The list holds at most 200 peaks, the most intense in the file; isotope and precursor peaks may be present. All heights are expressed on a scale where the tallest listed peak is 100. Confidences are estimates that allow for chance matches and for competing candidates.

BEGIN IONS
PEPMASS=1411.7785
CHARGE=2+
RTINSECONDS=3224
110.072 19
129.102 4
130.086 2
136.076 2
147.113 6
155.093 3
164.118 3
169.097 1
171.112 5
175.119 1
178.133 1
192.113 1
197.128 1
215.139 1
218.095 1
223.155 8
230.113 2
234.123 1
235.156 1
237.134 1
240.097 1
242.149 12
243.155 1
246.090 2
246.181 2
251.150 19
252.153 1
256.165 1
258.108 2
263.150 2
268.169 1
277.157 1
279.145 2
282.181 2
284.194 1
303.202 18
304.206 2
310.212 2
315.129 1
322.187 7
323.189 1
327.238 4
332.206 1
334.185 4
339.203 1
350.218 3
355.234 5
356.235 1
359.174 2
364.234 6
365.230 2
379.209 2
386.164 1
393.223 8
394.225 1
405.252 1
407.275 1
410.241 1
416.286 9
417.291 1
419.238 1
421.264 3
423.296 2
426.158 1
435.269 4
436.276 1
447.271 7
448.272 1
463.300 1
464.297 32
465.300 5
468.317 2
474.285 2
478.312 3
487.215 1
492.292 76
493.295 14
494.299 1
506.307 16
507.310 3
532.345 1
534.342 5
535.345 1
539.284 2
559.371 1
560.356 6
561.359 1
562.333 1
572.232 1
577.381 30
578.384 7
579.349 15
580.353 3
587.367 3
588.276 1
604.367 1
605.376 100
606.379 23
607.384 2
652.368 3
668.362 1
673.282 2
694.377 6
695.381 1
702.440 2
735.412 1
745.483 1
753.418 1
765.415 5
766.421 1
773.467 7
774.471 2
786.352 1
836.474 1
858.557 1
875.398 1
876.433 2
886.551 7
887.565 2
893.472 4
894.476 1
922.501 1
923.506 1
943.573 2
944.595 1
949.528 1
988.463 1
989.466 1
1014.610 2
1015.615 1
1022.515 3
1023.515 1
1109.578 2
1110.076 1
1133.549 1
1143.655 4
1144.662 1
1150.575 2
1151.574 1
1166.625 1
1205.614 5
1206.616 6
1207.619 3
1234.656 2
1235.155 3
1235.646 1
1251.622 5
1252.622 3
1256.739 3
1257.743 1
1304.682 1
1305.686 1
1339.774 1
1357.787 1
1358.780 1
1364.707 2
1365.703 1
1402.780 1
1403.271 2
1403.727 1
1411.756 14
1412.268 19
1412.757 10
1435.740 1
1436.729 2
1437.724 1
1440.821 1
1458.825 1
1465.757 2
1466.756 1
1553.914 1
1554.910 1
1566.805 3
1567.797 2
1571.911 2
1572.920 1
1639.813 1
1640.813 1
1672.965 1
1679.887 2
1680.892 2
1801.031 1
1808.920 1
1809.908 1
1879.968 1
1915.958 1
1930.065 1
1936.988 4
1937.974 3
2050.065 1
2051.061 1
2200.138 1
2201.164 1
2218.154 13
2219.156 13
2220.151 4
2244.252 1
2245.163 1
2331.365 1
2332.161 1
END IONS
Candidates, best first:
- VAALHLPALGAELTTLTKEQADYIGVK (90%)
PTMs: none; Chemical formula: C128H212N32O39; Error: -5.8 ppm; Bond coverage: 24 of 26; Source protein: Adenosylhomocysteinase (PCOR1329_LOCUS9639, A0ABN9Q852); Location: 436-462; Measured neutral mass: 2821.542 Da; Residues whose order the peaks leave open: V1-A2, P7-A8
Fragment matches: 110.072 is imm H, 129.102 is y1-18, 130.086 is y1-17, 136.076 is imm Y, 147.113 is y1, 169.097 is internal-PA, 171.112 is b2, 197.128 is internal-LT-18, 215.139 is internal-LT, 223.155 is internal-LH-28, 230.113 is internal-EQ-28, 240.097 is internal-EQ-18, 242.149 is b3, 243.155 is b3+i, 246.181 is y2, 251.150 is internal-LH, 252.153 is internal-LH+i, 256.165 is internal-AAL, 258.108 is internal-EQ, 277.157 is internal-YI, 282.181 is internal-LPA, 303.202 is y3, 304.206 is y3+i, 315.129 is internal-QAD, 322.187 is internal-ALH, 323.189 is internal-ALH+i, 327.238 is a4, 339.203 is internal-PALG, 355.234 is b4, 356.235 is b4+i, 364.234 is internal-LHL, 393.223 is internal-AALH, 394.225 is internal-AALH+i, 410.241 is internal-PALGA, 416.286 is y4, 417.291 is y4+i, 419.238 is internal-HLPA, 435.269 is internal-ALHL, 436.276 is internal-ALHL+i, 464.297 is a5, 465.300 is a5+i, 474.285 is b5-18, 492.292 is b5, 493.295 is b5+i, 494.299 is b5+2i, 539.284 is internal-PALGAE, 577.381 is a6, 578.384 is a6+i, 579.349 is y5, 580.353 is y5+i, 587.367 is b6-18, 605.376 is b6, 606.379 is b6+i, 607.384 is b6+2i, 694.377 is y6, 695.381 is y6+i, 765.415 is y7, 766.421 is y7+i, 773.467 is b8, 774.471 is b8+i, 858.557 is a9, 886.551 is b9, 893.472 is y8, 894.476 is y8+i, 943.573 is b10, 1014.610 is b11, 1015.615 is b11+i, 1022.515 is y9, 1023.515 is y9+i, 1143.655 is b12, 1144.662 is b12+i, 1256.739 is b13, 1257.743 is b13+i, 1339.774 is b14-18, 1357.787 is b14, 1358.780 is b14+i, 1402.780 is prec-18^2, 1403.271 is prec-18^2+i, 1440.821 is b15-18, 1458.825 is b15, 1553.914 is b16-18, 1554.910 is b16-18+i, 1571.911 is b16, 1572.920 is b16+i, 1672.965 is b17

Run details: Organism(s): Prorocentrum donghaiense. Conditions of this sample: material: cells (field phytoplankton); setting: coastal sea, dinoflagellate bloom area; extract: tryptic peptides, high-pH reversed-phase fraction. Enzyme: trypsin. The mass spectrometer used was Q Exactive HF, with HCD as the fragmentation method.